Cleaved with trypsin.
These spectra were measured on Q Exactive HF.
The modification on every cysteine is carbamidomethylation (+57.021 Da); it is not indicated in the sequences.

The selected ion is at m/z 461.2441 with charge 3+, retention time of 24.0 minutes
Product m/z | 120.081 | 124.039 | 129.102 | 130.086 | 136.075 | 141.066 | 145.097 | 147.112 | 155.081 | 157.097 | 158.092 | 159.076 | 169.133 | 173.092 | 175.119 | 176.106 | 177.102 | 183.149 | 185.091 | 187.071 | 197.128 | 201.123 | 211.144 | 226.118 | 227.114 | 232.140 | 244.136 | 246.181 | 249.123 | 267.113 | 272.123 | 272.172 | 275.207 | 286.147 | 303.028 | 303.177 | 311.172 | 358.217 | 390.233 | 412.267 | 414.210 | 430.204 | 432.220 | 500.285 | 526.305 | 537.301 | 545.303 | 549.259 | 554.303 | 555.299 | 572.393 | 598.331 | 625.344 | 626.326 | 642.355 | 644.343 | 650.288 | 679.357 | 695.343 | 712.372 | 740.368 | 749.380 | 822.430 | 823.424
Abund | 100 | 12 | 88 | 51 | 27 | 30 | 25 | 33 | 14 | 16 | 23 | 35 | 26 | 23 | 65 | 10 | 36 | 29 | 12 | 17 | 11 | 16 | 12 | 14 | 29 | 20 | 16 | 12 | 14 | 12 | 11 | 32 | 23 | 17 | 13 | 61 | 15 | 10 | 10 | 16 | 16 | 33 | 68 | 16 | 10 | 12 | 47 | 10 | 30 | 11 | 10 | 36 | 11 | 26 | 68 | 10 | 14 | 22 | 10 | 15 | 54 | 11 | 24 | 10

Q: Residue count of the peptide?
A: Its length is 12 residues.

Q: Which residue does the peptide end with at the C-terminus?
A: The residue is arginine (R).

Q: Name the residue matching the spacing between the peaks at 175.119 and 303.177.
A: The gap comes to 128.058. The residue that fits is glutamine (Q), residue mass 128.059.

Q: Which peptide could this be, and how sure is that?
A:
1. GESRPVNPLEQR (99%)

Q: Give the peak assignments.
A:
432.22: y3+
642.36: y5+
175.12: y1+
303.18: y2+
740.37: b7+
545.30: y4+
598.33: y10++
159.08: a2+
430.20: b4+
626.33: b6+
158.09: y1-NH3+
187.07: b2+
286.15: y2-NH3+
414.21: y3-H2O+
311.17: int PVN
712.37: a7+
Probable second peptide in the scan: VGDLFDKK (2+, m/z 461.26): y1+ 147.11, b2+ 157.10, b3+ 272.12, y2+ 275.21, y3+ 390.23, y4+ 537.30, y7+ 822.43